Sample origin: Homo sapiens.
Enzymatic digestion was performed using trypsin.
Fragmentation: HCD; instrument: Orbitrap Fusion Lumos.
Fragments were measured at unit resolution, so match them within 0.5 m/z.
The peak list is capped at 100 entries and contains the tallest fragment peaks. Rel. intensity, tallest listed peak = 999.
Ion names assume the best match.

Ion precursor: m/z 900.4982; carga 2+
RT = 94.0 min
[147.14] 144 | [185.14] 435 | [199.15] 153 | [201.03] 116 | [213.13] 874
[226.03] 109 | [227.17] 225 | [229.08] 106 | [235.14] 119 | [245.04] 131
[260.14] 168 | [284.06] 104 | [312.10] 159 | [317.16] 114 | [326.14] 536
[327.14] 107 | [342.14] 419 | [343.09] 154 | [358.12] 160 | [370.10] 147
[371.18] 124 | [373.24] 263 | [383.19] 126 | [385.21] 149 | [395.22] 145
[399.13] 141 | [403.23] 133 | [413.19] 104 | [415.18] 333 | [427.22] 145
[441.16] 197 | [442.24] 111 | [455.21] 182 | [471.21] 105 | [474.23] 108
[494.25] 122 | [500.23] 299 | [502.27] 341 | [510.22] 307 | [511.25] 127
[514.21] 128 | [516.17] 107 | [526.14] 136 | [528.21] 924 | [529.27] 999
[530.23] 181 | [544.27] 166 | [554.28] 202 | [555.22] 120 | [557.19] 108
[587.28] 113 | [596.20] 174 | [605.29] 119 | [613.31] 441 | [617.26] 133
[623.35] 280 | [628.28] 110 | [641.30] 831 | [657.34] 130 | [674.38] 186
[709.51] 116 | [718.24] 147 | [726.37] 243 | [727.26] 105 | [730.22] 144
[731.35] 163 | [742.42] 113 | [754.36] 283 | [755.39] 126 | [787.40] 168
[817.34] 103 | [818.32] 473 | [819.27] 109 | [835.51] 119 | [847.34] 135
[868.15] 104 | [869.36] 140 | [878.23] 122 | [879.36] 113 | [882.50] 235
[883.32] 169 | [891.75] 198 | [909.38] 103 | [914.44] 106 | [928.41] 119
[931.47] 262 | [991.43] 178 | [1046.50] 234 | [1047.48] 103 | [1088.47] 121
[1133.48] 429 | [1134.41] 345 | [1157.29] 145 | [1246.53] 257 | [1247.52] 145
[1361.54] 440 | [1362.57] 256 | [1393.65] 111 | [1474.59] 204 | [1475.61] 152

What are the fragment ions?
  147.14 y1
  185.14 a2
  201.03 y2-NH3
  213.13 b2
  317.16 y3
  326.14 b3
  415.18 y4-NH3
  529.27 y5
  530.23 y5 M+1
  554.28 b5
  628.28 y6
  726.37 a7
  731.35 y7
  754.36 b7
  755.39 b7 M+1
  818.32 y8
  819.27 y8 M+1
  869.36 b8
  914.44 y9-NH3
  931.47 y9
  1046.50 y10
  1047.48 y10 M+1
  1133.48 y11
  1134.41 y11 M+1
  1246.53 y12
  1247.52 y12 M+1
  1361.54 y13
  1362.57 y13 M+1
  1474.59 y14
  1475.61 y14 M+1

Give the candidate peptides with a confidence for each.
LVLLDLSDISCVPDVAK (99%)

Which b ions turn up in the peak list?
b2, b3, b5, b7 and b8.

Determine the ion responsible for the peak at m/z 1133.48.
Peak m/z 1133.48 -> y11: the last 11 residues (SDISCVPDVAK), charge 1+.